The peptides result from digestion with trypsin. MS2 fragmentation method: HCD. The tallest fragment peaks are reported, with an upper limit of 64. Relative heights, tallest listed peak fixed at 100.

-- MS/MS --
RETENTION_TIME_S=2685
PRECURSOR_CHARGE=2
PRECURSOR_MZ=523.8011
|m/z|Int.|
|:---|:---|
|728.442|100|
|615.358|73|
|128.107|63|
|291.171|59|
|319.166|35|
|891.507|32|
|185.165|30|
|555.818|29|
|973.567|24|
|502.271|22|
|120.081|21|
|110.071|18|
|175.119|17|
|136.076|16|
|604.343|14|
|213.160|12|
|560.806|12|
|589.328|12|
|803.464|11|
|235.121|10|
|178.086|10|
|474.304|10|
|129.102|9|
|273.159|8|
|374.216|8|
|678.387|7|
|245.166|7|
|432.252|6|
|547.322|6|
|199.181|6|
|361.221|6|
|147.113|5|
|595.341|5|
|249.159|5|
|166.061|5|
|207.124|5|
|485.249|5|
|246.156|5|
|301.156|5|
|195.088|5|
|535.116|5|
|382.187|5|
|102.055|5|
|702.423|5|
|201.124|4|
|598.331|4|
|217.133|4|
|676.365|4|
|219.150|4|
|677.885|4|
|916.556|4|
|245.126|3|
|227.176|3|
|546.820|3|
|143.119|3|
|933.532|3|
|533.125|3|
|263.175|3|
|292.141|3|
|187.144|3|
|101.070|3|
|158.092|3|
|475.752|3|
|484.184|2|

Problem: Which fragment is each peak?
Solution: {"y1 +R": 175.119, "y2 +A": 246.156, "y3 +Q": 374.216, "y4 +Q": 502.271, "y5 +L": 615.358, "y6 +I": 728.442, "y7 +Y": 891.507, "b2 +(ac)-LY": 319.166, "b3 +I": 432.252, "y1-NH3": 158.092, "y4-NH3": 485.249, "y5-NH3": 598.331, "b2-H2O": 301.156, "a1": 128.107, "a2": 291.171, "IL-CO internal": 199.181, "IL internal": 227.176, "immonium Q": 101.070, "immonium Y": 136.076}

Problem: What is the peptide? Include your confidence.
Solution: (ac)-LYILQQAR
Probability: 99%
Alternatives: n/a